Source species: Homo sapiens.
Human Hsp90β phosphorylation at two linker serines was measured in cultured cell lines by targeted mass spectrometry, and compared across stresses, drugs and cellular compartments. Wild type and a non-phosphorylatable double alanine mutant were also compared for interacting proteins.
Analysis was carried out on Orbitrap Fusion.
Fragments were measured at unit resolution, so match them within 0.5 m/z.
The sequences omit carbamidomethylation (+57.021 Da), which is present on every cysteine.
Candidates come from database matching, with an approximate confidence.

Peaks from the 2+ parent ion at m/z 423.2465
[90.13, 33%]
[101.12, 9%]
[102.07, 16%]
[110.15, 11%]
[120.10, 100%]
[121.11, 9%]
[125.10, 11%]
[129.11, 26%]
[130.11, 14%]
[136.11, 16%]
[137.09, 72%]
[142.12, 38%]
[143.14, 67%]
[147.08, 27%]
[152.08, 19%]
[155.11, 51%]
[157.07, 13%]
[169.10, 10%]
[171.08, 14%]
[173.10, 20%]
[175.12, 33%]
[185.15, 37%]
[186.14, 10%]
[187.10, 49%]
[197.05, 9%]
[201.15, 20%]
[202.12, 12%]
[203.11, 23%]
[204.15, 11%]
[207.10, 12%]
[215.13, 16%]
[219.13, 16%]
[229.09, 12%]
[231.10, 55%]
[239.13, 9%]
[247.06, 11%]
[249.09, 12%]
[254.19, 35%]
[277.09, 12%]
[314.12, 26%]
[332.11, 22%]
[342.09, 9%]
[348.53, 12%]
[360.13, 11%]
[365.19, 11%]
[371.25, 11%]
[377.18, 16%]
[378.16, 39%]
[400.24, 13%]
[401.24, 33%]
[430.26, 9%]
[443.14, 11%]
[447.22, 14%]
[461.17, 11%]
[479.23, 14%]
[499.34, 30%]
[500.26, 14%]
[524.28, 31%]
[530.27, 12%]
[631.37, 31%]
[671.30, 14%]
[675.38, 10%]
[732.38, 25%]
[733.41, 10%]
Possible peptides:
- LTTEFVK[Label:13C(6)15N(2)]	near certain, 99%
Modifications: a heavy SILAC label on K7
Monoisotopic mass: 844.4786 Da
Precursor mass error: -0.1 ppm
Explained intensity: 31%
Backbone bonds with an ion: 6 of 6
Assignments:
mz,ion
120.10,immonium F
137.09,y1-H2O
155.11,y1
187.10,a2
197.05,b2-H2O
215.13,b2
254.19,y2
401.24,y3
530.27,y4
631.37,y5
732.38,y6
733.41,y6 isotope